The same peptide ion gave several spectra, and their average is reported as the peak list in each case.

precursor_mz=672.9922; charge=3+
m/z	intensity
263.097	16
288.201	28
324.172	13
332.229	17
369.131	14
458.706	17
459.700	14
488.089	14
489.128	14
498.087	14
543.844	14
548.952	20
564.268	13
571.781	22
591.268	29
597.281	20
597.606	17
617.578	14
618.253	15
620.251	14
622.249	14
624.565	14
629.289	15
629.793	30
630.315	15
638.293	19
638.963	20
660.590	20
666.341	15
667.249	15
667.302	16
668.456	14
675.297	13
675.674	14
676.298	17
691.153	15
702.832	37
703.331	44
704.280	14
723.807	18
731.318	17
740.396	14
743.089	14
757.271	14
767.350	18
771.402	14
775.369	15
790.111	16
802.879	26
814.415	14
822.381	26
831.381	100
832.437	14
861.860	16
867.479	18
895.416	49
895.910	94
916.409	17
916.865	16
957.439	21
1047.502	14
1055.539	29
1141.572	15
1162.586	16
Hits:
#1 NIQGAEFN[+0.9840]SSDLHEVSLR: 0.99
Modifications: deamidation on N8
Monoisotopic mass: 2015.9548 Da
Matched intensity: 42%
Backbone bonds with an ion: 10 of 17
Source protein: Alpha-copaene synthase (TPS8, Q29VN3)
Peak labels:
  288.201 y2
  571.781 y10²⁺
  597.281 y16³⁺
  597.606 y16³⁺+i
  629.289 y11²⁺
  667.302 p-NH3³⁺
  702.832 y12²⁺
  703.331 y12²⁺+i
  740.396 y6
  767.350 y13²⁺
  802.879 y14²⁺
  822.381 y15-H2O²⁺
  831.381 y15²⁺
  895.416 y16²⁺
  895.910 y16²⁺+i
  1055.539 y9

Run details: The analysed material came from Zea mays. Method used for fragmentation: CID.